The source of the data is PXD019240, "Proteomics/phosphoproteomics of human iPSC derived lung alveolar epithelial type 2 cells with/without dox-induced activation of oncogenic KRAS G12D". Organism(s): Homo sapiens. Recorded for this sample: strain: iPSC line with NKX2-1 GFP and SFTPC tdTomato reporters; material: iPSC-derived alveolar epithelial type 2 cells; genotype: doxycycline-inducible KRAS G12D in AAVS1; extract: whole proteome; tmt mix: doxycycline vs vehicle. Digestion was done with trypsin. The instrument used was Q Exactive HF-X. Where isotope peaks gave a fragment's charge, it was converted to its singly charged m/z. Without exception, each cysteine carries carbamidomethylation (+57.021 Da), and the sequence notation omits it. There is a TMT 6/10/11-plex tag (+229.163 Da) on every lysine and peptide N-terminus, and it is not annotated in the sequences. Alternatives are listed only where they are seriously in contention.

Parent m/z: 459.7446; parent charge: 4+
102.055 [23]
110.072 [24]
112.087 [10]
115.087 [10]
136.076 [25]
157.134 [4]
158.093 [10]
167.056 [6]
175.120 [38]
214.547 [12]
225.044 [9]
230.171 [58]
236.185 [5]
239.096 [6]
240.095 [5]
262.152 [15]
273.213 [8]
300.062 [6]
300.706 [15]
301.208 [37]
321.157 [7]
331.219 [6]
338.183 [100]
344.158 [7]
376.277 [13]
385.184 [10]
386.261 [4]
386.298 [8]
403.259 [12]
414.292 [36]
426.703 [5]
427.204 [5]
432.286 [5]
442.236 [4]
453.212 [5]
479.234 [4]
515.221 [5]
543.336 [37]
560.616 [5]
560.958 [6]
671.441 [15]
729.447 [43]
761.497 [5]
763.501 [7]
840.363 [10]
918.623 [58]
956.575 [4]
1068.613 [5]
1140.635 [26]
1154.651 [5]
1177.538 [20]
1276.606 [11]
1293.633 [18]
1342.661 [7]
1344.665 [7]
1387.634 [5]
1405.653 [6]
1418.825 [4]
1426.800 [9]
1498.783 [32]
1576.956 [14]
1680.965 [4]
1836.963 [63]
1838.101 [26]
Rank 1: AIEVGRENREDYR (0.99)
Modifications: only the fixed ones; Chemical formula: C74[13C]4H127N24[15N]O26; Cleavages seen: 7 of 12; Observed mass: 1834.949 Da; Residues the ladder does not order: V4-E7, N8-E10
Peaks accounted for:
102.055 [23] (imm. E)
110.072 [24] (n/a)
112.087 [10] (imm. R-NH3)
115.087 [10] (n/a)
136.076 [25] (imm. Y)
157.134 [4] (n/a)
158.093 [10] (y1-NH3)
167.056 [6] (n/a)
175.120 [38] (y1)
214.547 [12] (n/a)
225.044 [9] (n/a)
230.171 [58] (tag ion)
236.185 [5] (n/a)
239.096 [6] (n/a)
240.095 [5] (n/a)
262.152 [15] (n/a)
273.213 [8] (a1)
300.062 [6] (n/a)
300.706 [15] (n/a)
301.208 [37] (b1)
321.157 [7] (y2-NH3)
331.219 [6] (n/a)
338.183 [100] (y2)
344.158 [7] (n/a)
376.277 [13] (n/a)
385.184 [10] (n/a)
386.261 [4] (n/a)
386.298 [8] (a2)
403.259 [12] (n/a)
414.292 [36] (b2)
426.703 [5] (y6(2+))
427.204 [5] (y6(2+) M+1)
432.286 [5] (n/a)
442.236 [4] (n/a)
453.212 [5] (y3)
479.234 [4] (n/a)
515.221 [5] (int NRED)
543.336 [37] (b3)
560.616 [5] (n/a)
560.958 [6] (n/a)
671.441 [15] (n/a)
729.447 [43] (n/a)
761.497 [5] (n/a)
763.501 [7] (n/a)
840.363 [10] (n/a)
918.623 [58] (n/a)
956.575 [4] (n/a)
1068.613 [5] (n/a)
1140.635 [26] (n/a)
1154.651 [5] (n/a)
1177.538 [20] (y9-NH3)
1276.606 [11] (y10-NH3)
1293.633 [18] (y10)
1342.661 [7] (n/a)
1344.665 [7] (n/a)
1387.634 [5] (n/a)
1405.653 [6] (y11-NH3)
1418.825 [4] (n/a)
1426.800 [9] (n/a)
1498.783 [32] (b11)
1576.956 [14] (n/a)
1680.965 [4] (n/a)
1836.963 [63] (n/a)
1838.101 [26] (n/a)